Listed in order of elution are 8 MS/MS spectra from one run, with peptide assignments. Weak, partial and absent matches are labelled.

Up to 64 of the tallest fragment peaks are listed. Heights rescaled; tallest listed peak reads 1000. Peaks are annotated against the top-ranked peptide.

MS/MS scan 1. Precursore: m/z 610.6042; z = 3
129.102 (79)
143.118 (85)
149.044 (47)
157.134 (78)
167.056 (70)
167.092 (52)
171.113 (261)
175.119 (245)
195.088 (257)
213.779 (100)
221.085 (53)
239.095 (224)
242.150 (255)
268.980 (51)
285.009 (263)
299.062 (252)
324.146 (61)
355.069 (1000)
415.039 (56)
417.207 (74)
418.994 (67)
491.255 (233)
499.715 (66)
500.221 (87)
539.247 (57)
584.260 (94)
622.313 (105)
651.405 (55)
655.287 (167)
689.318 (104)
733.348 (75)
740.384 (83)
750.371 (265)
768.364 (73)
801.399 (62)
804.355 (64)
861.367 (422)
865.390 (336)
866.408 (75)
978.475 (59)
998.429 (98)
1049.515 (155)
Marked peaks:
| m/z | ion |
|---|---|
| 175.12 | y1 +R |
| 491.26 | y4 +QTS |
| 195.09 | b2 +HG |
| 584.26 | b6 |
| 655.29 | b7 +A |
| 768.36 | b8 +L |
| 539.25 | b11(2+) +HGD |
| 689.32 | y6-CH4SO |
| 861.37 | y8-CH4SO |
| 998.43 | y9-CH4SO |
| 324.15 | b3-H2O |
| 750.37 | b8-H2O |
| 167.09 | a2 |
| 740.38 | a8 |
| 242.15 | GAL internal |
Suggested sequence: HGFNAGALHGDM[Oxidation]DQTSR
How sure: 90%
Modifications: oxidation on M12
Chemical formula: C74H112N26O27S

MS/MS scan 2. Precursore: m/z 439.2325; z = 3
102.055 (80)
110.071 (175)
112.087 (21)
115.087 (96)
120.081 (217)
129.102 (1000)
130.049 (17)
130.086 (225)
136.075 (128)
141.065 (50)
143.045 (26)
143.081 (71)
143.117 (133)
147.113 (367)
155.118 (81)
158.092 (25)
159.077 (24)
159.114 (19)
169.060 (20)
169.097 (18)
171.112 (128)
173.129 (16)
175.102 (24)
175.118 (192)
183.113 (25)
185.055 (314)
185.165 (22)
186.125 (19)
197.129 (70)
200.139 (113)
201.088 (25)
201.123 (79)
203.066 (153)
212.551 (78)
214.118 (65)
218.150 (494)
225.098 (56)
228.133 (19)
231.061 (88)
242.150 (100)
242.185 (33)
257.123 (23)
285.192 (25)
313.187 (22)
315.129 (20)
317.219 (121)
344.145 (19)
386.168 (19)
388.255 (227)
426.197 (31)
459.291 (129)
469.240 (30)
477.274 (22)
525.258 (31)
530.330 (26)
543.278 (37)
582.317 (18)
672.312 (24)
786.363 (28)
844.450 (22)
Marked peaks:
| m/z | ion |
|---|---|
| 147.11 | y1 +K |
| 218.15 | y2 +A |
| 317.22 | y3 +V |
| 159.11 | y3(2+) |
| 388.26 | y4 +A |
| 459.29 | y5 +A |
| 530.33 | y6 +A |
| 844.45 | y9 +AEN |
| 231.06 | b2 +DD |
| 344.15 | b3 +L |
| 543.28 | b5 +KA |
| 672.31 | b6 +E |
| 786.36 | b7 +N |
| 129.10 | y1-H2O |
| 130.09 | y1-NH3 |
| 200.14 | y2-H2O |
| 201.12 | y2-NH3 |
| 203.07 | a2 |
| 214.12 | AAA internal |
| 242.15 | AAV internal |
| 257.12 | NAA internal |
| 313.19 | AAAV internal |
| 315.13 | AEN internal |
| 386.17 | AENA internal |
| 102.06 | imm. E |
Suggested sequence: DDLKAENAAAVAK
How sure: 99%
Modifications: none
Chemical formula: C55H94N16O21

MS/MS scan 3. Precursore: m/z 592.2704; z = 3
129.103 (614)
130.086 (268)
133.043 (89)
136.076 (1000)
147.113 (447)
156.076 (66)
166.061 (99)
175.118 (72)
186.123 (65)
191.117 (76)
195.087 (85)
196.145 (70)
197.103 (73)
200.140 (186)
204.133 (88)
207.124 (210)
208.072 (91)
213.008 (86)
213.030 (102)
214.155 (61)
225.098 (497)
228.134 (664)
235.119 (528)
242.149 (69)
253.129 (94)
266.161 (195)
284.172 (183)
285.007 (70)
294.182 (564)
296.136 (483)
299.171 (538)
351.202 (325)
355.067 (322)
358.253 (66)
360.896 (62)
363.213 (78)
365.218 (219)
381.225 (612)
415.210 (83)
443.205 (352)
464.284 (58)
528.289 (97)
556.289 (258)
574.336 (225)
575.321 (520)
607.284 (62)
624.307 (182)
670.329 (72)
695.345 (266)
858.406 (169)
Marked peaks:
| m/z | ion |
|---|---|
| 147.11 | y1 +K |
| 284.17 | y2 +H |
| 381.23 | y3 +P |
| 191.12 | y3(2+) |
| 624.31 | y5 +NE |
| 695.35 | y6 +A |
| 858.41 | y7 +Y |
| 225.10 | b2 +SH |
| 296.14 | b3 +A |
| 443.21 | b4 +F |
| 556.29 | b5 +L |
| 670.33 | b6 +N |
| 129.10 | y1-H2O |
| 130.09 | y1-NH3 |
| 266.16 | y2-H2O |
| 363.21 | y3-H2O |
| 607.28 | y5-NH3 |
| 197.10 | a2 |
| 415.21 | a4 |
| 528.29 | a5 |
| 200.14 | LN-CO internal |
| 207.12 | PH-CO internal |
| 228.13 | LN internal |
| 235.12 | PH internal |
| 133.04 | imm. C(cam) |
| 136.08 | imm. Y |
Suggested sequence: SHAFLNSC[Carbamidomethyl]YANEPHK
How sure: 99%
Modifications: carbamidomethylation on C8
Chemical formula: C77H111N23O24S

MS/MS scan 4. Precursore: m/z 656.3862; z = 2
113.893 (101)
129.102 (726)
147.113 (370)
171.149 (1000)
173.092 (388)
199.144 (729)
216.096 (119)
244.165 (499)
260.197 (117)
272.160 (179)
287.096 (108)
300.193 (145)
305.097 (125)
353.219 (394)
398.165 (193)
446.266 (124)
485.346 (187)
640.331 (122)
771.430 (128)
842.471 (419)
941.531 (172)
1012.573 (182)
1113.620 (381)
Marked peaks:
| m/z | ion |
|---|---|
| 147.11 | y1 +K |
| 244.17 | y2 +P |
| 485.35 | y4 +LK |
| 771.43 | y7 +NGD |
| 842.47 | y8 +A |
| 941.53 | y9 +V |
| 1012.57 | y10 +A |
| 1113.62 | y11 +T |
| 199.14 | b2 +VV |
| 300.19 | b3 +T |
| 129.10 | y1-H2O |
| 353.22 | b4-H2O |
| 171.15 | a2 |
| 173.09 | TA internal |
| 272.16 | VTA internal |
| 287.10 | NGD internal |
Suggested sequence: VVTAVANGDLKPK
How sure: 99%
Modifications: none
Chemical formula: C58H102N16O18

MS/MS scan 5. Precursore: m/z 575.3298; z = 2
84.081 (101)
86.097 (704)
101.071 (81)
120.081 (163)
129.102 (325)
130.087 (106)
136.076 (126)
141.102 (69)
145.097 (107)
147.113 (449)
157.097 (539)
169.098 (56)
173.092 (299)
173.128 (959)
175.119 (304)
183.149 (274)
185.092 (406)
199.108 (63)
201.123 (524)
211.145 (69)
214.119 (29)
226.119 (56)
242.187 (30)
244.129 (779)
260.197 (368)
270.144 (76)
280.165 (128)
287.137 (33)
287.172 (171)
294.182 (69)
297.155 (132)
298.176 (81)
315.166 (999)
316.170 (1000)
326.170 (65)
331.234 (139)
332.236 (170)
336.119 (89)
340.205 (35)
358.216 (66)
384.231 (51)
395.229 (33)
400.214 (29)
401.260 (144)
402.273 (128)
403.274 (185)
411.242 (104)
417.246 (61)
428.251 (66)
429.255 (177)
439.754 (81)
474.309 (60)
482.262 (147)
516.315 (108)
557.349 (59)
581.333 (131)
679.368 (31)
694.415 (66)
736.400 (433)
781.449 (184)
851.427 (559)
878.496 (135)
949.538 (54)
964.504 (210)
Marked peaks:
| m/z | ion |
|---|---|
| 147.11 | y1 +K |
| 294.18 | y2 +F |
| 395.23 | y3 +T |
| 482.26 | y4 +S |
| 581.33 | y5 +V |
| 694.42 | y6 +I |
| 781.45 | y7 +S |
| 878.50 | y8 +P |
| 439.75 | y8(2+) |
| 949.54 | y9 +A |
| 201.12 | b2 +TV |
| 129.10 | y1-H2O |
| 130.09 | y1-NH3 |
| 173.13 | a2 |
| 280.17 | PSI-H2O internal |
| 298.18 | PSI internal |
| 84.08 | imm. K-NH3 |
| 86.10 | imm. L/I |
| 120.08 | imm. F |
Suggested sequence: TVAPSIVSTFK
How sure: 99%
Modifications: none
Chemical formula: C53H88N12O16

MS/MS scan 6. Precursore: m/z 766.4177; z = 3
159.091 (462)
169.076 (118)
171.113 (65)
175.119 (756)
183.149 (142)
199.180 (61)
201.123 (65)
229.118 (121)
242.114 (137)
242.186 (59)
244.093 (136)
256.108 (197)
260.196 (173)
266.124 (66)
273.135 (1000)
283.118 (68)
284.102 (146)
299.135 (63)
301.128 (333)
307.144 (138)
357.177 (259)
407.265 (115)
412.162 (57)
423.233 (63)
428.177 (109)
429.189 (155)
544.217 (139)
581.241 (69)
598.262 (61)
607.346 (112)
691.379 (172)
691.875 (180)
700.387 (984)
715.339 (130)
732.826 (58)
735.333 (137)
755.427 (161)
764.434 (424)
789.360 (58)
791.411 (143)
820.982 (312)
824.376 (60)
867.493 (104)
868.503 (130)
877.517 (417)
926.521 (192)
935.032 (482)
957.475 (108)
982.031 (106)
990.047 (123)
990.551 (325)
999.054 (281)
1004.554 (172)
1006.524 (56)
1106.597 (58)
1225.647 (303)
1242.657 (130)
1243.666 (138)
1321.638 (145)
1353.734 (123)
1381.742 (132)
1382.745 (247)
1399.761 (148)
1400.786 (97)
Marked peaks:
| m/z | ion |
|---|---|
| 175.12 | y1 +R |
| 423.23 | y7(2+) |
| 1399.76 | y12 |
| 700.39 | y12(2+) |
| 764.43 | y13(2+) +K |
| 820.98 | y14(2+) +I |
| 877.52 | y15(2+) +L |
| 935.03 | y16(2+) +D |
| 999.05 | y17(2+) +Q |
| 301.13 | b2 +NW |
| 429.19 | b3 +Q |
| 544.22 | b4 +D |
| 1004.55 | b17(2+) |
| 957.48 | y8-NH3 |
| 1382.75 | y12-NH3 |
| 691.38 | y12-H2O(2+) |
| 691.88 | y12-NH3(2+) |
| 755.43 | y13-H2O(2+) |
| 926.52 | y16-NH3(2+) |
| 990.05 | y17-H2O(2+) |
| 990.55 | y17-NH3(2+) |
| 283.12 | b2-H2O |
| 284.10 | b2-NH3 |
| 412.16 | b3-NH3 |
| 273.14 | a2 |
| 201.12 | DL-CO internal |
| 229.12 | DL internal |
| 242.19 | IK internal |
| 244.09 | QD internal |
| 357.18 | QDL internal |
| 159.09 | imm. W |
Suggested sequence: NWQDLIKPSKLEIQTGRDR
How sure: 99%
Modifications: none
Chemical formula: C100H165N31O31

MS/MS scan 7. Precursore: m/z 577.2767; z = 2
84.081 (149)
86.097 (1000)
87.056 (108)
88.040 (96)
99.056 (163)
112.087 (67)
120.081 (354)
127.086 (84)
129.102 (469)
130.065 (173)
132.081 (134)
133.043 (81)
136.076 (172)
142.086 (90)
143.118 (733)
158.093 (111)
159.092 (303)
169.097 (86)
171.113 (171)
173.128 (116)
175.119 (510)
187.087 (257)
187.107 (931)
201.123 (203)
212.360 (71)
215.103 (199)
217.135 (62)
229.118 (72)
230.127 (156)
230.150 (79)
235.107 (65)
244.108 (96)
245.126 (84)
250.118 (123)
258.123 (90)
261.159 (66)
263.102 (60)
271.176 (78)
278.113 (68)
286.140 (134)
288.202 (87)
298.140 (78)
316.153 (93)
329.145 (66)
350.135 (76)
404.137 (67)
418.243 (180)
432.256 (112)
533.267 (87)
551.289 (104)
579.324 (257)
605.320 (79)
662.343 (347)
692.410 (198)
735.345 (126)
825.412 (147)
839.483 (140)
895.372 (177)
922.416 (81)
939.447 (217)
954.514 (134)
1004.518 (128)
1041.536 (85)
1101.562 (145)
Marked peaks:
| m/z | ion |
|---|---|
| 175.12 | y1 +R |
| 288.20 | y2 +L |
| 605.32 | y4 +WM |
| 662.34 | y5 +G |
| 825.41 | y6 +Y |
| 939.45 | y7 +N |
| 215.10 | b2 +DV |
| 329.15 | b3 +N |
| 158.09 | y1-NH3 |
| 271.18 | y2-NH3 |
| 922.42 | y7-NH3 |
| 88.04 | a1 |
| 187.11 | a2 |
| 86.10 | imm. L/I |
| 87.06 | imm. N |
| 112.09 | imm. R-NH3 |
| 136.08 | imm. Y |
| 159.09 | imm. W |
Suggested sequence: DVNYGWMLR
How sure: 50%
Next best: DVNYGWMIR [50%]
Further peaks fit a co-eluting peptide: LSDFLFVASR, charge 2, m/z 577.81; its peaks: b2 201.12, y4 432.26, y5 579.32, y6 692.41, y9 1041.54

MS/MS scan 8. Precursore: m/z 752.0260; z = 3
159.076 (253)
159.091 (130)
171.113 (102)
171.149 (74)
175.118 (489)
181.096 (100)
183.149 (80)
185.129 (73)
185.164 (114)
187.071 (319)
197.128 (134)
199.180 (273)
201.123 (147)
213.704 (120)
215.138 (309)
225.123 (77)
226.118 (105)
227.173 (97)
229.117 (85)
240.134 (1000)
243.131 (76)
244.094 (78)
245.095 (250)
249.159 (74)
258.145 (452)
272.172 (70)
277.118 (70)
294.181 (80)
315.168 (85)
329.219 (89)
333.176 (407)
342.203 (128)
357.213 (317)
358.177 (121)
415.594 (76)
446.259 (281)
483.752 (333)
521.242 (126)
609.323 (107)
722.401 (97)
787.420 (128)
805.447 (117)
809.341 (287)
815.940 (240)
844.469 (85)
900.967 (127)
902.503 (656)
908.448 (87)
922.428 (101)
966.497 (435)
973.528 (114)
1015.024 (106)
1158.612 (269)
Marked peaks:
| m/z | ion |
|---|---|
| 333.18 | y3 +GEK |
| 446.26 | y4 +I |
| 609.32 | y5 +Y |
| 722.40 | y6 +L |
| 966.50 | y8 +PM[Oxidation] |
| 483.75 | y8(2+) |
| 159.08 | b2 +GT |
| 258.15 | b3 +V |
| 357.21 | b4 +V |
| 315.17 | y3-H2O |
| 805.45 | y7-CH4SO |
| 973.53 | y9-CH4SO |
| 240.13 | b3-H2O |
| 329.22 | a4 |
| 244.09 | GEG internal |
| 358.18 | PM[Oxidation]L internal |
| 521.24 | PM[Oxidation]LY internal |
Suggested sequence: GTVVIGEGEMDEAPM[Oxidation]LYIGEK
How sure: 90%
Modifications: oxidation on M15
Chemical formula: C97H156N22O35S2

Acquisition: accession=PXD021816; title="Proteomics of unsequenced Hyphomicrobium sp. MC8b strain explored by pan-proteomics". Sample species: Hyphomicrobium sp. MC8b. The enzyme used for digestion was trypsin. What were the spectra measured on? Q Exactive HF.